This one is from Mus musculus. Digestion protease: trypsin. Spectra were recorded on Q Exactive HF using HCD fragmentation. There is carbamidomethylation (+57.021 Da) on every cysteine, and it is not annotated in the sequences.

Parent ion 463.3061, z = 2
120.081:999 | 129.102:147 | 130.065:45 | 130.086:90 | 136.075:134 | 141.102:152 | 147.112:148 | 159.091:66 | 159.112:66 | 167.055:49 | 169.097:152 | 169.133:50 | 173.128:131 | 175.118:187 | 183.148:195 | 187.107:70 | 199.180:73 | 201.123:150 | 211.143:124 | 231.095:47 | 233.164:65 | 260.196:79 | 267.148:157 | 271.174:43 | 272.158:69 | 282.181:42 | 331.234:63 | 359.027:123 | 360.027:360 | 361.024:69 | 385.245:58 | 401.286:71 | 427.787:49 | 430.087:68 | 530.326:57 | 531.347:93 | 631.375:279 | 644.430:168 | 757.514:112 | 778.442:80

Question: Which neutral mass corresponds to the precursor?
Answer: Evaluating 2 × (m/z − 1.00728) gives 924.598 Da.

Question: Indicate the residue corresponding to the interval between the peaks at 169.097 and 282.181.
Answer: A difference of 113.084 is observed; it matches leucine or isoleucine (L/I), residue mass 113.084.

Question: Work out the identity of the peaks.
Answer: 147.112: y1, 260.196: y2, 331.234: y3, 531.347: y5, 644.430: y6, 757.514: y7, 427.787: y8 2+, 169.097: b2, 282.181: b3, 129.102: y1-H2O, 130.086: y1-NH3, 141.102: a2, 272.158: internal SIA, 385.245: internal ISIA

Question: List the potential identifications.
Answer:
1) APLISIALK (prob. 0.99)

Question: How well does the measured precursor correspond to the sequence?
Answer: Since the calculated m/z is 463.3077, the error works out to -3.4 ppm.

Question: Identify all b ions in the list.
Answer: b2 and b3.